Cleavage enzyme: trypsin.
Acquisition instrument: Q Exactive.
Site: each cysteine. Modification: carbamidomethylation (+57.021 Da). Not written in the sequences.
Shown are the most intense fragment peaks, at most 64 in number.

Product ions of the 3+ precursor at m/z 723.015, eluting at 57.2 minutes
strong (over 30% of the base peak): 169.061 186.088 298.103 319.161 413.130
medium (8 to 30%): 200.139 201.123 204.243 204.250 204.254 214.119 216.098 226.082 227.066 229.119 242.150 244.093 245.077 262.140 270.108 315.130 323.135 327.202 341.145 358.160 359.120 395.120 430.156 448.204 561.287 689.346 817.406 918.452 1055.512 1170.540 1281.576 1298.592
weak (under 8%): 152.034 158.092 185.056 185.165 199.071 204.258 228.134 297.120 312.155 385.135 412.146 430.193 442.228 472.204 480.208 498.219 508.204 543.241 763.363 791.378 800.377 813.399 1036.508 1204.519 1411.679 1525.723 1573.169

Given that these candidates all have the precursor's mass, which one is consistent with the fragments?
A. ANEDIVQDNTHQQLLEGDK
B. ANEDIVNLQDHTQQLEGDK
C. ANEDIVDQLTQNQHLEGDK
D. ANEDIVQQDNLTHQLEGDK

The answer is B.

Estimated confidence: 99%
Ions assigned: 262.140 = y2+, 319.161 = y3+, 448.204 = y4+, 561.287 = y5+, 689.346 = y6+, 817.406 = y7+, 918.452 = y8+, 1055.512 = y9+, 1170.540 = y10+, 1298.592 = y11+, 1411.679 = y12+, 1525.723 = y13+, 763.363 = y13++, 186.088 = b2+, 315.130 = b3+, 430.156 = b4+, 543.241 = b5+, 430.193 = y4-H2O+, 800.377 = y7-NH3+, 1281.576 = y11-NH3+, 169.061 = b2-NH3+, 297.120 = b3-H2O+, 298.103 = b3-NH3+, 412.146 = b4-H2O+, 413.130 = b4-NH3+, 158.092 = a2+, 200.139 = int. NL-CO, 201.123 = int. DI-CO, 214.119 = int. VN, 216.098 = int. NE-CO, 226.082 = int. NE-H2O, 227.066 = int. ED-H2O, 228.134 = int. NL, 229.119 = int. DI, 242.150 = int. LQ, 244.093 = int. NE, 245.077 = int. ED, 327.202 = int. IVN, 358.160 = int. EDI, 359.120 = int. NED, 442.228 = int. DIVN, 472.204 = int. NEDI